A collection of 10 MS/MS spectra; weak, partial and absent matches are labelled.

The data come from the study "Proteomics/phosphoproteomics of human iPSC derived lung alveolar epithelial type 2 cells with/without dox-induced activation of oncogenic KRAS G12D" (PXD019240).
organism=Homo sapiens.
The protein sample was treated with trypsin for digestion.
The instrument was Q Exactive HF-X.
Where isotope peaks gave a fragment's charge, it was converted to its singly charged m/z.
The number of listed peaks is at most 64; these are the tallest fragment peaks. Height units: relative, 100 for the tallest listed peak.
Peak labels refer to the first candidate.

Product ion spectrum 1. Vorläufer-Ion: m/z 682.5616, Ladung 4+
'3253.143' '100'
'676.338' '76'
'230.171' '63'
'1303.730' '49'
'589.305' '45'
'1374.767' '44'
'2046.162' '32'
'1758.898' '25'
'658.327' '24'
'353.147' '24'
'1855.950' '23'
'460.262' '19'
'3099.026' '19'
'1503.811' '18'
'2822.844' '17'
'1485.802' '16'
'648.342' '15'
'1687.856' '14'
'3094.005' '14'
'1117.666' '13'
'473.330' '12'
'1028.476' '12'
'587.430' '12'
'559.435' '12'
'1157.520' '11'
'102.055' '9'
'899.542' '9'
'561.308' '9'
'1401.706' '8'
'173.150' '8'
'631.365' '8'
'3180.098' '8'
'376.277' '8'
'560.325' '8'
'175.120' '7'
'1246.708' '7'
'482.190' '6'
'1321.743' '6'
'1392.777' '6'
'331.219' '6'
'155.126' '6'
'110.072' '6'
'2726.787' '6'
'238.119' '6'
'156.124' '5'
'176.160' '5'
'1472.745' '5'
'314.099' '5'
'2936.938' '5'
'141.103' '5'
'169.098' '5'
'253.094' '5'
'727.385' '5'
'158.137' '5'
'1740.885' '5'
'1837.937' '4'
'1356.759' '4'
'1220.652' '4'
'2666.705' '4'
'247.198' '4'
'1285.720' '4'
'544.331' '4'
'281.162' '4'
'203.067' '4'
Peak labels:
| m/z | ion |
|---|---|
| 102.055 | E immonium |
| 203.067 | y2-H3PO4 |
| 230.171 | whole tag |
| 331.219 | b1 |
| 460.262 | b2 |
| 544.331 | int(GEK[TMT6plex]) |
| 560.325 | y3-H3PO4 |
| 561.308 | a3 |
| 589.305 | b3 |
| 631.365 | y4-H3PO4 |
| 648.342 | a4 |
| 658.327 | b4-H2O |
| 676.338 | b4 |
| 1028.476 | b8-H3PO4 |
| 1117.666 | y6-H3PO4 |
| 1157.520 | b9-H3PO4 |
| 1246.708 | y7-H3PO4 |
| 1303.730 | y8-H3PO4 |
| 1374.767 | y9-H3PO4 |
| 1401.706 | y8 |
| 1472.745 | y9 |
| 1503.811 | y10-H3PO4 |
Potential peptides:
1) [TMT6plex]-TEESPAS[Phospho]DEAGEK[TMT6plex]EAK[TMT6plex]S[Phospho]D (95%)
Matched intensity: 49% | Organism: Homo sapiens

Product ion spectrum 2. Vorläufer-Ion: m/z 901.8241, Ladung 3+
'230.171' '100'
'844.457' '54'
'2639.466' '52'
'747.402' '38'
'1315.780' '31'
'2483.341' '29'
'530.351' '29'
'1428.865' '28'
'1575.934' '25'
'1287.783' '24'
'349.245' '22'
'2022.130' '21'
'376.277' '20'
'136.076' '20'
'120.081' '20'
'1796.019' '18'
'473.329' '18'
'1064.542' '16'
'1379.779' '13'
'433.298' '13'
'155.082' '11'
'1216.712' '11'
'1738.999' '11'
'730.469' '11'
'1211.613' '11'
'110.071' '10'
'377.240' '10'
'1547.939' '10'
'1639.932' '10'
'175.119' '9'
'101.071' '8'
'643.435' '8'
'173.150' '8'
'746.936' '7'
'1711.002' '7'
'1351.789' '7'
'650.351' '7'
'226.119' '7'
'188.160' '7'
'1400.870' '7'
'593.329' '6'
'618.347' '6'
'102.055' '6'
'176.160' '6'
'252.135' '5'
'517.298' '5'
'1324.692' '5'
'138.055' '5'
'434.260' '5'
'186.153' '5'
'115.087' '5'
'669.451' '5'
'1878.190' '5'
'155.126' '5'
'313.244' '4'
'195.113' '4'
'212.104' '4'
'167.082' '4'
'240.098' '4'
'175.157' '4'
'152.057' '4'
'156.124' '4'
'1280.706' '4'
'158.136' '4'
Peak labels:
| m/z | ion |
|---|---|
| 120.081 | F immonium |
| 136.076 | Y immonium |
| 230.171 | whole tag |
| 252.135 | int(GPP) |
| 349.245 | a1 |
| 376.277 | y1 |
| 377.240 | b1 |
| 433.298 | y2 |
| 434.260 | b2 |
| 517.298 | b3-CH4SO |
| 593.329 | y3 |
| 618.347 | b4-CH4SO |
| 650.351 | y4 |
| 746.936 | b10++ |
| 747.402 | y5 |
| 844.457 | y6 |
| 1064.542 | y8 |
| 1211.613 | y9 |
| 1216.712 | b8-CH4SO |
| 1280.706 | b8 |
| 1315.780 | b9-CH4SO |
| 1324.692 | y10 |
| 1351.789 | a9 |
| 1379.779 | b9 |
| 1428.865 | b10-CH4SO |
| 1575.934 | b11-CH4SO |
| 1639.932 | b11 |
| 1738.999 | b12-CH4SO |
| 1796.019 | b13-CH4SO |
| 2022.130 | y15 |
Potential peptides:
1) [TMT6plex]-FGM[Oxidation]TPSK[TMT6plex]GVLFYGPPGC[Carbamidomethyl]GK[TMT6plex] (99%)
Matched intensity: 62% | Organism: Homo sapiens

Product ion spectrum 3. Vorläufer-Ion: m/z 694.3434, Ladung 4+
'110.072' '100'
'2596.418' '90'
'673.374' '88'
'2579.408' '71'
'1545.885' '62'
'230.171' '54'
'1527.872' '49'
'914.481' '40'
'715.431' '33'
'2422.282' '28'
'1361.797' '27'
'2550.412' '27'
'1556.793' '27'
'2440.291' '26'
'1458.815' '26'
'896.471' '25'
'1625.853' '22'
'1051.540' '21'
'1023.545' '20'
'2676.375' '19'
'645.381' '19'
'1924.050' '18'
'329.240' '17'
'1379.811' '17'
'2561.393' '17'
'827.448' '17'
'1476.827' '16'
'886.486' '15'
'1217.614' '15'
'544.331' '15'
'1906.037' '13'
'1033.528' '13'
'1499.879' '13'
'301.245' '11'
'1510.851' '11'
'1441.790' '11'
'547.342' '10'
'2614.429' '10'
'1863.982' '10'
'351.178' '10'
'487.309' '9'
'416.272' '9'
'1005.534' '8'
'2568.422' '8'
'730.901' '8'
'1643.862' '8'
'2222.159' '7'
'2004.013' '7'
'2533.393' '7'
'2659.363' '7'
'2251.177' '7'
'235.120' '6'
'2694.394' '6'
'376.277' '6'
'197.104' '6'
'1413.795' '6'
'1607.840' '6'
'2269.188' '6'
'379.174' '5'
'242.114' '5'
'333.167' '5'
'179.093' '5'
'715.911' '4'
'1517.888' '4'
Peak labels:
| m/z | ion |
|---|---|
| 110.072 | H immonium |
| 230.171 | whole tag |
| 242.114 | int(PGS) |
| 301.245 | a1 |
| 329.240 | b1 |
| 376.277 | y1 |
| 379.174 | int(PGSH) |
| 416.272 | b2 |
| 487.309 | b3 |
| 544.331 | b4 |
| 547.342 | y3 |
| 645.381 | a5 |
| 673.374 | b5 |
| 715.431 | y5 |
| 827.448 | b7 |
| 886.486 | a8 |
| 896.471 | b8-H2O |
| 914.481 | b8 |
| 1023.545 | a9 |
| 1033.528 | b9-H2O |
| 1051.540 | b9 |
| 1217.614 | b11-H3PO4 |
| 1361.797 | y11-H3PO4 |
| 1625.853 | y13-H3PO4 |
| 2004.013 | y17-H3PO4 |
Potential peptides:
1) [TMT6plex]-VSAGEPGSHPS[Phospho]PAPRRS[Phospho]PAGNK[TMT6plex] (80%)
2) [TMT6plex]-VSAGEPGS[Phospho]HPSPAPRRS[Phospho]PAGNK[TMT6plex] (15%)
The peaks do not settle the modification site.
Organism: Homo sapiens

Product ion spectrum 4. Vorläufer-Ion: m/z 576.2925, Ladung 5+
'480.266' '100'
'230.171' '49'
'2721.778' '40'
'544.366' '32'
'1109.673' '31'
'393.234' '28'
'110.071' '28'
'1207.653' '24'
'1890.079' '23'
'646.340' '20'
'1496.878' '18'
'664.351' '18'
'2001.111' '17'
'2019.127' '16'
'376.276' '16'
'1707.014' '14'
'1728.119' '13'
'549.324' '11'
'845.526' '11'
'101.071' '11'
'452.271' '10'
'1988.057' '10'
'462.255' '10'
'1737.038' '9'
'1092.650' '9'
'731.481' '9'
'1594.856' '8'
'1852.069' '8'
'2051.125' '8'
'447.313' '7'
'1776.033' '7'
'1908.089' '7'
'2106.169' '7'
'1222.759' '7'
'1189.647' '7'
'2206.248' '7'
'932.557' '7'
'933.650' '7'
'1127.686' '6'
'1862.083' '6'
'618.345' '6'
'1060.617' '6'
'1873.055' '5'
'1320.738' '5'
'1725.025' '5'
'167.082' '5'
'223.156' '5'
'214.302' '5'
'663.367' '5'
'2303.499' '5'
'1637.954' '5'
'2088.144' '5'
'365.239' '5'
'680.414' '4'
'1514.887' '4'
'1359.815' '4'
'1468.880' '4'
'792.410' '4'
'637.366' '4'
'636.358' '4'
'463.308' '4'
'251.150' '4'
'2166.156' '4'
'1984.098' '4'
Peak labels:
| m/z | ion |
|---|---|
| 101.071 | Q immonium |
| 110.071 | H immonium |
| 223.156 | int(IH-CO) |
| 230.171 | whole tag |
| 251.150 | int(IH) |
| 365.239 | a1 |
| 376.276 | y1 |
| 393.234 | b1 |
| 447.313 | y2 |
| 452.271 | a2 |
| 462.255 | b2-H2O |
| 480.266 | b2 |
| 544.366 | y3 |
| 549.324 | a3 |
| 636.358 | a4 |
| 646.340 | b4-H2O |
| 664.351 | b4 |
| 680.414 | y10-H3PO4++ |
| 792.410 | b5 |
| 1109.673 | y8-H3PO4 |
| 1189.647 | y8-H2O |
| 1207.653 | y8 |
| 1222.759 | y9-H3PO4 |
| 1320.738 | y9 |
| 1359.815 | y10-H3PO4 |
| 1496.878 | y11-H3PO4 |
| 1594.856 | y11 |
| 1707.014 | y13-H3PO4 |
| 1988.057 | y15-H3PO4 |
Potential peptides:
1) [TMT6plex]-YSPSQNS[Phospho]PIHHIPSRRS[Phospho]PAK[TMT6plex] (90%)
2) [TMT6plex]-YSPSQNS[Phospho]PIHHIPS[Phospho]RRSPAK[TMT6plex] (10%)
The peaks do not settle the modification site.
Matched intensity: 63% | Organism: Homo sapiens

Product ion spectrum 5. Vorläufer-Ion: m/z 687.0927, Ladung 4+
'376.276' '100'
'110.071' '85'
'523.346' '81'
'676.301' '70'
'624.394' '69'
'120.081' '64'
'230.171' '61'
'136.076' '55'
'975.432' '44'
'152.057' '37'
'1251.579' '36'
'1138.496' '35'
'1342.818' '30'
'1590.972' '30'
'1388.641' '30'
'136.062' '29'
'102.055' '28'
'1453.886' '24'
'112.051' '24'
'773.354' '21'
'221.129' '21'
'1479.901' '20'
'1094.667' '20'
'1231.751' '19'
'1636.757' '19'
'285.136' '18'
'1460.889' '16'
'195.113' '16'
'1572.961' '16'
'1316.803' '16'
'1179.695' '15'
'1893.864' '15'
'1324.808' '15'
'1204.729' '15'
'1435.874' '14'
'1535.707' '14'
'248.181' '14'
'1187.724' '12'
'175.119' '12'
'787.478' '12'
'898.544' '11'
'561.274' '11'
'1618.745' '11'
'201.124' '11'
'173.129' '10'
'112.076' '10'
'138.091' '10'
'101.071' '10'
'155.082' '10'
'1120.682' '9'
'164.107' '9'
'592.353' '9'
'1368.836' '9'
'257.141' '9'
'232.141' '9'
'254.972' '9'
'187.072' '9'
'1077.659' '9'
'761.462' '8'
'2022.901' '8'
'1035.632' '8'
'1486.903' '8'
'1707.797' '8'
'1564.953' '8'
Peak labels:
| m/z | ion |
|---|---|
| 102.055 | E immonium |
| 110.071 | H immonium |
| 120.081 | F immonium |
| 136.076 | Y immonium |
| 173.129 | int(VT-CO) |
| 187.072 | int(EG) |
| 201.124 | int(VT) |
| 230.171 | whole tag |
| 257.141 | int(HF-CO) |
| 285.136 | int(HF) |
| 376.276 | y1 |
| 523.346 | y2 |
| 561.274 | b3 |
| 624.394 | y3 |
| 676.301 | b4 |
| 773.354 | b5 |
| 975.432 | b7 |
| 1138.496 | b8 |
| 1251.579 | b9 |
| 1388.641 | b10 |
| 1535.707 | b11 |
| 1618.745 | b12-H2O |
| 1636.757 | b12 |
| 1707.797 | b13 |
| 1893.864 | b15 |
| 2022.901 | b16 |
Potential peptides:
1) [TMT6plex]-ESDDPMAYIHFTAEGEVTFK[TMT6plex] (99%)
Matched intensity: 62% | Organism: Homo sapiens

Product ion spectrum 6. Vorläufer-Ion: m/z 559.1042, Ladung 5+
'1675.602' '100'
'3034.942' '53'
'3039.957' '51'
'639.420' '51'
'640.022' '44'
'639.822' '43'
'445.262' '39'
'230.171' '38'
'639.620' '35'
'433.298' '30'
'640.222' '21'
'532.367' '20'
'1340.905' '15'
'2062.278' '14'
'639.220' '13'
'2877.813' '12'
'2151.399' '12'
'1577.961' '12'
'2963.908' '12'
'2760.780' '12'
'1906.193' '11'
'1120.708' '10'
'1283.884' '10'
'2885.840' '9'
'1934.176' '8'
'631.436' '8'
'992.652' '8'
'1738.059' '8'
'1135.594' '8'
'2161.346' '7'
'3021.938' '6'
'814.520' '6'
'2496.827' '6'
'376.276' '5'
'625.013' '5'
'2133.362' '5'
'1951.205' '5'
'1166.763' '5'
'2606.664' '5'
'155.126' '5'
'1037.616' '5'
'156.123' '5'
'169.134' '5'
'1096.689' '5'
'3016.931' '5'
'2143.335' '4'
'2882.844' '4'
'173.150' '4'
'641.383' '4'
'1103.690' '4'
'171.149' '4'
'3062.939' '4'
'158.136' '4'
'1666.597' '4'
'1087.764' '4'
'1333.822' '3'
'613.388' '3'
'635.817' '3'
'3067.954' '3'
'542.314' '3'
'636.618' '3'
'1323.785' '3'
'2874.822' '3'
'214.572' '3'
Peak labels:
| m/z | ion |
|---|---|
| 230.171 | whole tag |
| 376.276 | y1 |
| 814.520 | b4-H3PO4 |
| 992.652 | y5 |
| 1103.690 | y6-NH3 |
| 1120.708 | y6 |
| 1135.594 | b7-H3PO4 |
| 1333.822 | y9 |
Potential peptides:
1) [TMT6plex]-K[TMT6plex]TGS[Phospho]PGS[Phospho]PGAGGVQSTAK[TMT6plex]K[TMT6plex] (80%)
2) [TMT6plex]-K[TMT6plex]T[Phospho]GSPGS[Phospho]PGAGGVQSTAK[TMT6plex]K[TMT6plex] (10%)
The peaks do not settle the modification site.
Organism: Homo sapiens

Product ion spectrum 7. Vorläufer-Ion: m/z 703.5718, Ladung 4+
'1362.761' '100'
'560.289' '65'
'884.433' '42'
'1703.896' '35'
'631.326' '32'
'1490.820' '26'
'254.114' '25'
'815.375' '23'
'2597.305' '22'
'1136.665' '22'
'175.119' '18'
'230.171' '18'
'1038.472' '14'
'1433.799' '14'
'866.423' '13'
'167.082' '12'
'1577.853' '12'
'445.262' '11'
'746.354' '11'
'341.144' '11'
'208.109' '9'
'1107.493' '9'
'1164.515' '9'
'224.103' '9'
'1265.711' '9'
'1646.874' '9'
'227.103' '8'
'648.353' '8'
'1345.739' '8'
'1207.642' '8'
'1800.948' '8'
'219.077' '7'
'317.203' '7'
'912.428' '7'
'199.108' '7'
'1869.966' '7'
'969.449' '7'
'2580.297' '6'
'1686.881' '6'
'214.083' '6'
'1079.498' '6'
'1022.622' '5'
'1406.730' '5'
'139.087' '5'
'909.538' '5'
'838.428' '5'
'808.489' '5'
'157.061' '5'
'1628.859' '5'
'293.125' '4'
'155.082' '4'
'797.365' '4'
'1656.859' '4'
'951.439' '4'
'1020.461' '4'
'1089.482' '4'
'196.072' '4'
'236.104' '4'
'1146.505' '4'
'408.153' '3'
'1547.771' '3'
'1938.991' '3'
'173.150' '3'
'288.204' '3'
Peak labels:
| m/z | ion |
|---|---|
| 155.082 | int(PG) |
| 175.119 | y1 |
| 199.108 | int(PE-CO) |
| 227.103 | int(PE) |
| 230.171 | whole tag |
| 317.203 | b1 |
| 341.144 | int(PEN) |
| 445.262 | b2 |
| 560.289 | b3 |
| 631.326 | b4 |
| 746.354 | b5 |
| 808.489 | y4 |
| 815.375 | b6-H3PO4 |
| 909.538 | y5 |
| 912.428 | b7-H3PO4 |
| 969.449 | b8-H3PO4 |
| 1022.622 | y6 |
| 1136.665 | y7 |
| 1265.711 | y8 |
| 1345.739 | y9-NH3 |
| 1362.761 | y9 |
| 1433.799 | y10 |
| 1490.820 | y11 |
| 1577.853 | y12 |
| 1646.874 | y13-H3PO4 |
| 1703.896 | y14-H3PO4 |
| 1800.948 | y15-H3PO4 |
Potential peptides:
1) [TMT6plex]-SQDADS[Phospho]PGS[Phospho]SGAPENLTFK[TMT6plex]ER (85%)
2) [TMT6plex]-SQDADS[Phospho]PGSS[Phospho]GAPENLTFK[TMT6plex]ER (10%)
The peaks do not settle the modification site.
Matched intensity: 62% | Organism: Homo sapiens

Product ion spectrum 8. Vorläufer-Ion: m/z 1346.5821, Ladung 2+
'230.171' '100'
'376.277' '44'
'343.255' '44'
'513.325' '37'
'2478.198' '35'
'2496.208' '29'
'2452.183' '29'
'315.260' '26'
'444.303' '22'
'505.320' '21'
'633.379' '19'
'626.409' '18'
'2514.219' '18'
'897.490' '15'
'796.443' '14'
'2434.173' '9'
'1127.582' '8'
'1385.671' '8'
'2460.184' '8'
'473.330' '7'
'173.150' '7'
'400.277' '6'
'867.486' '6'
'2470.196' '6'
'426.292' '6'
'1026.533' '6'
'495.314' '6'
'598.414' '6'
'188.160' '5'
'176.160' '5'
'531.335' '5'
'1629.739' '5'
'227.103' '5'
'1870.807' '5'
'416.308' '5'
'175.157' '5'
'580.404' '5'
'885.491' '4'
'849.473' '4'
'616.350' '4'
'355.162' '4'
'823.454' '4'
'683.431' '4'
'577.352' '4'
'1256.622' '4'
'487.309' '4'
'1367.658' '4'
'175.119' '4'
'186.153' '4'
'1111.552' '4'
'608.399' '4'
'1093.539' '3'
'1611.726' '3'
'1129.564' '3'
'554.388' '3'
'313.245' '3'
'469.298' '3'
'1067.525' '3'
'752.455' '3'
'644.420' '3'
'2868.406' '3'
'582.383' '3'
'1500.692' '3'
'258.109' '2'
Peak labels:
| m/z | ion |
|---|---|
| 230.171 | whole tag |
| 258.109 | int(QE) |
| 315.260 | a1 |
| 343.255 | b1 |
| 376.277 | y1 |
| 416.308 | a2 |
| 426.292 | b2-H2O |
| 444.303 | b2 |
| 487.309 | y2-H2O |
| 505.320 | y2 |
| 513.325 | b3-H3PO4 |
| 616.350 | y3-NH3 |
| 626.409 | b4-H3PO4 |
| 633.379 | y3 |
| 683.431 | b5-H3PO4 |
| 796.443 | y4 |
| 897.490 | y5 |
| 1026.533 | y6 |
| 1127.582 | y7 |
| 1256.622 | y8 |
| 1367.658 | y9-H2O |
| 1385.671 | y9 |
| 1500.692 | y10 |
| 1611.726 | y11-H2O |
| 1629.739 | y11 |
| 1870.807 | y14-H3PO4 |
Potential peptides:
1) [TMT6plex]-LTS[Phospho]IGS[Phospho]DEDEETETYQEK[TMT6plex] (98%)
Matched intensity: 62% | Organism: Homo sapiens

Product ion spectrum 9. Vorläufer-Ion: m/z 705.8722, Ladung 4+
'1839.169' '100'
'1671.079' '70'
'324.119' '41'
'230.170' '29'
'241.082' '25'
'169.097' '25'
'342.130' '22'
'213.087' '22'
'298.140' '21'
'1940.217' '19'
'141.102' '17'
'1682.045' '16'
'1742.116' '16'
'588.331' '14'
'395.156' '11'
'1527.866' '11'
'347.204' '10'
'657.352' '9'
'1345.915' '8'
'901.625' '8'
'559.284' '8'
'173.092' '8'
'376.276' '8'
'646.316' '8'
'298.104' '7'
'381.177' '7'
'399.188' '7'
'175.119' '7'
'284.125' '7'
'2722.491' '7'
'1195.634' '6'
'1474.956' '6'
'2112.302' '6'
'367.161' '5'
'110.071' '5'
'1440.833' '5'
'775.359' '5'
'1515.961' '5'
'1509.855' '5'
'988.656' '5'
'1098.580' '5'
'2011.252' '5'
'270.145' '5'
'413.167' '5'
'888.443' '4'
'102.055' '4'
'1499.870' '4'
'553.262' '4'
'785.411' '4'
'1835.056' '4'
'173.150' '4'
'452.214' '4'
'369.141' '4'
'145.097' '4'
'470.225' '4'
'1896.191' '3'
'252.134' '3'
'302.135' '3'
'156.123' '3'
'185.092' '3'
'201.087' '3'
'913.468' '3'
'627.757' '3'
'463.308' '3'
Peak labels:
| m/z | ion |
|---|---|
| 102.055 | E immonium |
| 175.119 | y1 |
| 230.170 | whole tag |
| 347.204 | y3 |
| 559.284 | y5 |
| 588.331 | b3 |
| 646.316 | y6 |
| 657.352 | b4-H3PO4 |
| 775.359 | y7 |
| 785.411 | b5-H3PO4 |
| 888.443 | y8 |
| 913.468 | b6-H3PO4 |
| 1098.580 | y10 |
| 1195.634 | y11 |
| 1440.833 | b9-H3PO4 |
| 1527.866 | b10-H3PO4 |
| 1835.056 | b13-H3PO4 |
Potential peptides:
1) [TMT6plex]-RSDS[Phospho]QQAVK[TMT6plex]SPPLLESPDATR (80%)
2) [TMT6plex]-RSDSQQAVK[TMT6plex]S[Phospho]PPLLESPDATR (10%)
The peaks do not settle the modification site.
Organism: Homo sapiens

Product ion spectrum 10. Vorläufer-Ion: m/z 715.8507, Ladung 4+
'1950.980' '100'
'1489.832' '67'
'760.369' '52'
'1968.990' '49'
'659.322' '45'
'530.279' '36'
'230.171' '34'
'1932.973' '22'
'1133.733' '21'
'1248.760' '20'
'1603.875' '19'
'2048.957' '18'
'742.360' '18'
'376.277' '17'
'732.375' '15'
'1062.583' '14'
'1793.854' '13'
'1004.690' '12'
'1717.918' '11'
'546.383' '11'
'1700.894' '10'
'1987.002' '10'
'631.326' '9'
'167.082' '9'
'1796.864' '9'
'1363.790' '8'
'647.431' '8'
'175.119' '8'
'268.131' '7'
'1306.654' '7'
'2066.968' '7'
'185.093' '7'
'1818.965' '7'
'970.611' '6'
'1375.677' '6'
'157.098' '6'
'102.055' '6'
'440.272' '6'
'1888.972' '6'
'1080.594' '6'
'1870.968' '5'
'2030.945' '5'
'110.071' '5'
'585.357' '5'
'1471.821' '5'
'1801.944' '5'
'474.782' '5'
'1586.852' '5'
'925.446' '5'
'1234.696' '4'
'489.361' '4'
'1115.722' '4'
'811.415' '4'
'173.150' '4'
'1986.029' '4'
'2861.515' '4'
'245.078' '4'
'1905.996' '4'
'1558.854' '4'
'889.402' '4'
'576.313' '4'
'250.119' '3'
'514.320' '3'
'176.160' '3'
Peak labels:
| m/z | ion |
|---|---|
| 102.055 | E immonium |
| 157.098 | int(PS-CO) |
| 167.082 | int(PS-H2O) |
| 185.093 | int(PS) |
| 230.171 | whole tag |
| 245.078 | int(DE) |
| 376.277 | y1 |
| 489.361 | y2 |
| 530.279 | b3 |
| 546.383 | y3 |
| 631.326 | a4 |
| 647.431 | y4 |
| 659.322 | b4 |
| 732.375 | a5 |
| 742.360 | b5-H2O |
| 760.369 | b5 |
| 1004.690 | y5 |
| 1115.722 | y6-H2O |
| 1133.733 | y6 |
| 1248.760 | y7 |
| 1363.790 | y8 |
| 1489.832 | y10-H3PO4 |
| 1603.875 | y11-H3PO4 |
| 1717.918 | y12-H3PO4 |
| 1818.965 | y13-H3PO4 |
| 1905.996 | y14-H3PO4 |
Potential peptides:
1) [TMT6plex]-QGDETPSTNNGS[Phospho]DDEK[TMT6plex]TGLK[TMT6plex] (80%)
2) [TMT6plex]-QGDETPST[Phospho]NNGSDDEK[TMT6plex]TGLK[TMT6plex] (10%)
3) [TMT6plex]-QGDETPS[Phospho]TNNGSDDEK[TMT6plex]TGLK[TMT6plex] (5%)
The peaks do not settle the modification site.
Organism: Homo sapiens